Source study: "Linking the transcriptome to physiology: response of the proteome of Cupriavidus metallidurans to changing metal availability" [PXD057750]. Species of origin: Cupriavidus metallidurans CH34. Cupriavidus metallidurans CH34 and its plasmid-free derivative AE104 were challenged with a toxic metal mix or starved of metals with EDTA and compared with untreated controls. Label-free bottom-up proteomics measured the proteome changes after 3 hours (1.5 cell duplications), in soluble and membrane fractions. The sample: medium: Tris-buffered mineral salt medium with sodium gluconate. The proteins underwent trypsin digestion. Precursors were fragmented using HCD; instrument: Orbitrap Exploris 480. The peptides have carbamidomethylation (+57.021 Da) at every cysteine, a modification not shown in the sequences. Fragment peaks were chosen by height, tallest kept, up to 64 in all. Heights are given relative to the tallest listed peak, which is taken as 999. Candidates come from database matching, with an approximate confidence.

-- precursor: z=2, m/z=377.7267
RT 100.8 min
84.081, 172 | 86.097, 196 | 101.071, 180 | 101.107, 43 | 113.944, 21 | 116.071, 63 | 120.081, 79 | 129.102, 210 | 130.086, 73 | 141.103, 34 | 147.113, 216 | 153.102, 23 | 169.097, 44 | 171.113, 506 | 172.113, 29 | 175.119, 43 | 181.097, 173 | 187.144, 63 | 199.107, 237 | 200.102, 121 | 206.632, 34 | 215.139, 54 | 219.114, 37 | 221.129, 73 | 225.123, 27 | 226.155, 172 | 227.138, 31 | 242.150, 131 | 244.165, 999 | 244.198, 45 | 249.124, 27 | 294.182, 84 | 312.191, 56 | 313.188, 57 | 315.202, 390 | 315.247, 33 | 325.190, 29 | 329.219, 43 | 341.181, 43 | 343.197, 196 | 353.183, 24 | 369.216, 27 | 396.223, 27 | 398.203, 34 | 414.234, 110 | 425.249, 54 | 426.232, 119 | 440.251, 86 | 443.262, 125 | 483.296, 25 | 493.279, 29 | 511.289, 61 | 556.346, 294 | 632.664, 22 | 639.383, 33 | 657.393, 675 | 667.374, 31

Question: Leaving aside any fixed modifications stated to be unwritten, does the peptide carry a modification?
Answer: The answer is no.

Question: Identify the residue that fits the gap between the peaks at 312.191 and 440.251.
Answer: The step is 128.060; glutamine (Q) has residue mass 128.059 and matches it.

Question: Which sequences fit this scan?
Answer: PTLQAPK, 0.99

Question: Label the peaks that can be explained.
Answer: 84.081 = Imm-K-NH3; 86.097 = Imm-L/I; 101.071 = Imm-Q; 101.107 = Imm-K; 129.102 = y1-H2O; 130.086 = y1-NH3; 141.103 = internal-AP-CO; 147.113 = y1; 169.097 = internal-AP; 171.113 = a2; 181.097 = b2-H2O; 187.144 = internal-TL-CO; 199.107 = b2; 200.102 = internal-QA; 215.139 = internal-TL; 226.155 = y2-H2O; 227.138 = y2-NH3; 242.150 = internal-LQ; 244.165 = y2; 294.182 = b3-H2O; 312.191 = b3; 313.188 = internal-LQA; 315.202 = y3; 325.190 = internal-TLQ-H2O; 343.197 = internal-TLQ; 369.216 = precursor-NH3++; 414.234 = internal-TLQA; 425.249 = y4-H2O; 426.232 = y4-NH3; 440.251 = b4; 443.262 = y4; 483.296 = a5; 493.279 = b5-H2O; 511.289 = b5; 556.346 = y5; 639.383 = y6-H2O; 657.393 = y6

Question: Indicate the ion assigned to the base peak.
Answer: The signal at m/z 244.165 is annotated y2: the last 2 residues (PK), charge 1+.